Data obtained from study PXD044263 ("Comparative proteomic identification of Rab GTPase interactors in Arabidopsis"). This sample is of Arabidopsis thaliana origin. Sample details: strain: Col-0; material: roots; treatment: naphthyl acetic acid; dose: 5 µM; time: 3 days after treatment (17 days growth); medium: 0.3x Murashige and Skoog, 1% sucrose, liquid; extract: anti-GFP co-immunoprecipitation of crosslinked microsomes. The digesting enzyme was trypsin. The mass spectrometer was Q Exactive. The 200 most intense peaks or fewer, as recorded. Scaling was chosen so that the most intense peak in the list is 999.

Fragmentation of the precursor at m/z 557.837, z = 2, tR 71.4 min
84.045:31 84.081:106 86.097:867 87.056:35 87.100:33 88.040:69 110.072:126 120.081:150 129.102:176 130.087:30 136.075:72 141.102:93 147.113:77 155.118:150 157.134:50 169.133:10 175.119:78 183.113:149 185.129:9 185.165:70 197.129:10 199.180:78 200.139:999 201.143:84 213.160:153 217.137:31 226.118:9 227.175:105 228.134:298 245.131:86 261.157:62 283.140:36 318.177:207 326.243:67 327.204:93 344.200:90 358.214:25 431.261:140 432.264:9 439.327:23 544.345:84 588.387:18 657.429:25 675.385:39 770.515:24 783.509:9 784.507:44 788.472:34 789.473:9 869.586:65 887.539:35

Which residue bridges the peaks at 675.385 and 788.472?
Between the peaks lies a gap of 113.087, matching leucine or isoleucine (L/I), for which the residue mass is 113.084.

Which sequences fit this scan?
NIVIMLIGNK
Estimated probability: 99%

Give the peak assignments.
y1 = 147.113, y2 = 261.157, y3 = 318.177, y4 = 431.261, y5 = 544.345, y6 = 675.385, y7 = 788.472, y8 = 887.539, b2 = 228.134, b3 = 327.204, y1-H2O = 129.102, y1-NH3 = 130.087, a1 = 87.056, a2 = 200.139, int. IV-CO = 185.165, int. LI-CO = 199.180, int. IV = 213.160, int. IM-CO = 217.137, int. LI = 227.175, int. IM = 245.131, int. IVI = 326.243, int. VIM = 344.200, int. IML = 358.214, immonium K-NH3 = 84.081, immonium L/I = 86.097, immonium L/I 13C = 87.100, a2 13C = 201.143, y4 13C = 432.264, y7 13C = 789.473